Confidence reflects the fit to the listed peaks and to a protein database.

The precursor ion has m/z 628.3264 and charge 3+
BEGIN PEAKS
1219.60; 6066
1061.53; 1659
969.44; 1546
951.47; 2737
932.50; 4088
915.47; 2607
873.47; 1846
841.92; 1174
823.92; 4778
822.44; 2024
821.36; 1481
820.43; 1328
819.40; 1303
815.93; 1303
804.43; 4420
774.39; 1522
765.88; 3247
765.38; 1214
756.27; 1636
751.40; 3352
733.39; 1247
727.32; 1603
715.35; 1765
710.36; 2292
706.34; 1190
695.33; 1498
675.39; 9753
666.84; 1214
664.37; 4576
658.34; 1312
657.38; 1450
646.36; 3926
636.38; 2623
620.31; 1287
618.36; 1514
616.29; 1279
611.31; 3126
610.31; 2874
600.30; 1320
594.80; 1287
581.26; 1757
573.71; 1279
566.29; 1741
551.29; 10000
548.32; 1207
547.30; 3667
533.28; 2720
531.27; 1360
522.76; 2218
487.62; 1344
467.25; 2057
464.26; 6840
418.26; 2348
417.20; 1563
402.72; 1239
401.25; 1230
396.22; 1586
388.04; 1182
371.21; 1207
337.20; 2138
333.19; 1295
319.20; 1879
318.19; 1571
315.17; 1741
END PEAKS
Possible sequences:
#1 HVVQSISAEQEKETVAK [near certain, 99%]
PTMs: none
Formula: C80H135N23O29
Monoisotopic mass: 1881.9796 Da
Error: -11.8 ppm
Explained intensity: 67%
Cleavages seen: 13 of 16
Order not shown by the fragments: T14-K17
Explained peaks:
551.29  b5
675.39  y6
464.26  b4
1219.60  y11
823.92  y15^2+
664.37  b6
804.43  y7
932.50  y8
646.36  b6-H2O
547.30  y5
751.40  b7
765.88  y14-NH3^2+
610.31  y11^2+
951.47  b9
533.28  b5-H2O
636.38  a6
915.47  y8-NH3
418.26  y4
710.36  y13^2+
522.76  y9-NH3^2+
822.44  b8
873.47  y16^2+
1061.53  y9
318.19  b3-H2O
774.39  y14^2+
657.38  y6-H2O
531.27  b10-H2O^2+
733.39  b7-H2O
402.72  y7^2+
666.84  y12^2+
765.38  y14-H2O^2+

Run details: Recorded for this sample: organism: Macaca fascicularis; material: sperm. Enzymatic digestion was performed using trypsin. Source instrument: timsTOF Pro.